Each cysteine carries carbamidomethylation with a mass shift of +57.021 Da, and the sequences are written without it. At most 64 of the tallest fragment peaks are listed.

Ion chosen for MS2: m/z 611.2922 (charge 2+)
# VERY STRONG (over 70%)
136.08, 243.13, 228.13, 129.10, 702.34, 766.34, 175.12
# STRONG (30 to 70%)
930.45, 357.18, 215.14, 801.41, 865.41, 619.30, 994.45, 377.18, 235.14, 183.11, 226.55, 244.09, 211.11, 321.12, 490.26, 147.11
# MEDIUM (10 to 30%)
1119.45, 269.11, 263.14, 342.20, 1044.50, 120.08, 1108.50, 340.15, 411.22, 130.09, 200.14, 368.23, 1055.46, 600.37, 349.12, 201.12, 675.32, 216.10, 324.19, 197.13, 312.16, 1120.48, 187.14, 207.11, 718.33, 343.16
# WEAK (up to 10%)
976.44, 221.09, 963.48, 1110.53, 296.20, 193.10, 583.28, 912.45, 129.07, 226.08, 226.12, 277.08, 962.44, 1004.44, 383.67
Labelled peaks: 175.12: y1 +R; 377.18: y3 +SD; 490.26: y4 +I; 619.30: y5 +E; 766.34: y6 +M[Oxidation]; 383.67: y6 2+; 865.41: y7 +V; 994.45: y8 +E; 1108.50: y9 +N; 228.13: b2 +LN; 357.18: b3 +E; 702.34: y6-CH4SO; 801.41: y7-CH4SO; 930.45: y8-CH4SO; 976.44: y8-H2O; 1044.50: y9-CH4SO; 211.11: b2-NH3; 340.15: b3-NH3; 200.14: a2; 343.16: NEV internal
Rank 1: LNEVM[Oxidation]EISDR, probability 0.99
Modified residues: oxidation on M5; Elemental formula: C49H84N14O20S; Error: -0.7 ppm; Intensity explained: 47%; Cleavages seen: 8 of 9; Organism: Fervidobacterium pennivorans; Residues the ladder does not order: S8-D9

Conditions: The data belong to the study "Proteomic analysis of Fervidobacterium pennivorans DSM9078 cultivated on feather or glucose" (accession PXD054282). Derived from Fervidobacterium pennivorans DSM 9078. Recorded for this sample: strain: DSM 9078; genome: CP003260. Digestion protease: trypsin. Recorded on Orbitrap Exploris 480.